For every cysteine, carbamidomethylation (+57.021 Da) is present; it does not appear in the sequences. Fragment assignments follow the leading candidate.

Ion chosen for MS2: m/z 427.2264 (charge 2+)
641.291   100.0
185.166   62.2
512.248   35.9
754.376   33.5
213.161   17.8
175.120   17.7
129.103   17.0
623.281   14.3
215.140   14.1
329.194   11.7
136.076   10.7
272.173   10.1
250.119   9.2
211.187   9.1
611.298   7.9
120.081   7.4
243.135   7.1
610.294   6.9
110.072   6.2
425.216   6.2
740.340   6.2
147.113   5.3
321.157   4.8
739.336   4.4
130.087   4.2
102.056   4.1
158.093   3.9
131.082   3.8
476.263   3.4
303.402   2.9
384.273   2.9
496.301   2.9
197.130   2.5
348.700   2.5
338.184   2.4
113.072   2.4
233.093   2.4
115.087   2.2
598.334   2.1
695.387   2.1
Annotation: 102.056 -> imm E, 136.076 -> imm Y, 158.093 -> y1-NH3, 175.120 -> y1, 185.166 -> a2, 213.161 -> b2, 215.140 -> int(LE-CO), 243.135 -> int(LE), 321.157 -> y2-NH3, 338.184 -> y2, 425.216 -> y3, 512.248 -> y4, 623.281 -> y5-H2O, 641.291 -> y5, 754.376 -> y6
Best match: VLESSYR (prob. 0.99)
Mods: none
Monoisotopic mass: 852.4341 Da
Matched intensity: 71%
Bonds covered: 6 of 6
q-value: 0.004
Residues the ladder does not order: none

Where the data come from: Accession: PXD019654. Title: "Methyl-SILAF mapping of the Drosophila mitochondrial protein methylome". Sample: Drosophila melanogaster. The study maps mitochondrial protein methylation in Drosophila larvae using stable isotope labelling of amino acids in flies (methyl-SILAF) on holidic food. These runs appear to test whether folate species contribute methyl groups to proteins: larvae were fed heavy-labelled serine and total lysates were compared with a background run. Digested with trypsin. Dissociation method: HCD.